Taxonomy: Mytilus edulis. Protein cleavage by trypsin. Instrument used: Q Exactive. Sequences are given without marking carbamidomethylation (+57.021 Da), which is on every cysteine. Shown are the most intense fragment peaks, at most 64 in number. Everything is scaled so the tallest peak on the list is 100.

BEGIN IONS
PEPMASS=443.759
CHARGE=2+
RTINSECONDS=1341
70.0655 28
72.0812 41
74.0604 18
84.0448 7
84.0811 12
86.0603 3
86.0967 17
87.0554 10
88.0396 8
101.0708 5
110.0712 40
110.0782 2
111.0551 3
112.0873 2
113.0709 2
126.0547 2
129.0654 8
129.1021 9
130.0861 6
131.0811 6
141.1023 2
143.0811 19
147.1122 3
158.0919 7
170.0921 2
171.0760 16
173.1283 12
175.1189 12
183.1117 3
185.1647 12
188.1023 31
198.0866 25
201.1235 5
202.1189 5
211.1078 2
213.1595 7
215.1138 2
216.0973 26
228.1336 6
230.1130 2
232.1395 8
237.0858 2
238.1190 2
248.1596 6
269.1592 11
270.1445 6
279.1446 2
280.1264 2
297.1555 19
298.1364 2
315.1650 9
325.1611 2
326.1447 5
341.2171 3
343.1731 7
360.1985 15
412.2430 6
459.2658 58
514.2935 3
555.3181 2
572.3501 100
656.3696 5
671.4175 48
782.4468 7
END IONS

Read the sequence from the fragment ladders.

Precursor m/z 443.759, charge 2+, neutral mass 885.503 Da.

The y series is read from the C-terminus and starts from water plus a proton (19.018):
y1 175.1189: +156.1011 = R
y2 232.1395: +57.0206 = G
y3 360.1985: +128.0590 = Q
y4 459.2658: +99.0673 = V
y5 572.3501: +113.0843 = L/I
y6 671.4175: +99.0674 = V
The gap from the last y ion to the whole peptide (MH+) is 215.09, which corresponds to a gap (could be N + T, or Q + S, in either order)

b ladder as read from the N-terminus, with a proton (1.007) as the base:
b2 216.0973: +215.0900 = a gap (could be N + T, or Q + S, in either order)
b3 315.1650: +99.0677 = V

Together the steps give <215.0900>VLVQGR, with each open stretch written as its mass. Any L could be I.

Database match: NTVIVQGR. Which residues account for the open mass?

Gap 215.0900 -> NT (215.091)
The peptide's calculated mass is 885.503 Da.

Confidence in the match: confident, 99%
Peak identities: imm(V) at 72.0812; imm(T) at 74.0604; imm(Q-NH3) at 84.0448; imm(L/I) at 86.0967; a1 at 87.0554; imm(Q) at 101.0708; imm(R-NH3) at 112.0873; y1-NH3 at 158.0919; int. TV-CO at 173.1283; y1 at 175.1189; int. TV-H2O at 183.1117; int. VI-CO at 185.1647; a2 at 188.1023; b2-H2O at 198.0866; int. TV at 201.1235; int. VI at 213.1595; y2-NH3 at 215.1138; b2 at 216.0973; int. VQ at 228.1336; y2 at 232.1395; b3-H2O at 297.1555; b3-NH3 at 298.1364; b3 at 315.1650; int. IVQ at 341.2171; y3-NH3 at 343.1731; y3 at 360.1985; y4 at 459.2658; y5-NH3 at 555.3181; y5 at 572.3501; y6 at 671.4175